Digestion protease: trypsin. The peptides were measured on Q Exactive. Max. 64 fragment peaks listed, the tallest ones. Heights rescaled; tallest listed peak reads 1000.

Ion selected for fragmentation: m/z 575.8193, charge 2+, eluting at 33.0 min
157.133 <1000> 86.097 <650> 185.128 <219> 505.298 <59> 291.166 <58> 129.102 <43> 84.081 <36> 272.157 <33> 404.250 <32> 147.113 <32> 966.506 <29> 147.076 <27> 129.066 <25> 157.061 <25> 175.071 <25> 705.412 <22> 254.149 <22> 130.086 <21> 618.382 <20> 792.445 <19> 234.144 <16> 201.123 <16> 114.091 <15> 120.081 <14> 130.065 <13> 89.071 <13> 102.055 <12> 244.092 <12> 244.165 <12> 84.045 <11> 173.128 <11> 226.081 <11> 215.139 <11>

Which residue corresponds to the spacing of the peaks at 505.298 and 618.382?
A difference of 113.084 is observed; it matches leucine or isoleucine (L/I), residue mass 113.084.

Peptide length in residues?
Residue count: 12.

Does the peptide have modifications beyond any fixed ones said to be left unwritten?
Negative.

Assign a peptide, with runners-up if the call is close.
AISSSSITLGSK - 99%

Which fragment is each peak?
[(147.113, "y1"), (234.144, "y2"), (291.166, "y3"), (404.250, "y4"), (505.298, "y5"), (618.382, "y6"), (705.412, "y7"), (792.445, "y8"), (966.506, "y10"), (185.128, "b2"), (272.157, "b3"), (129.102, "y1-H2O"), (130.086, "y1-NH3"), (254.149, "b3-H2O"), (157.133, "a2"), (244.165, "a3"), (147.076, "int SS-CO"), (157.061, "int SS-H2O"), (173.128, "int IS-CO"), (175.071, "int SS"), (201.123, "int IS"), (215.139, "int IT"), (84.081, "immonium K-NH3"), (86.097, "immonium L/I")]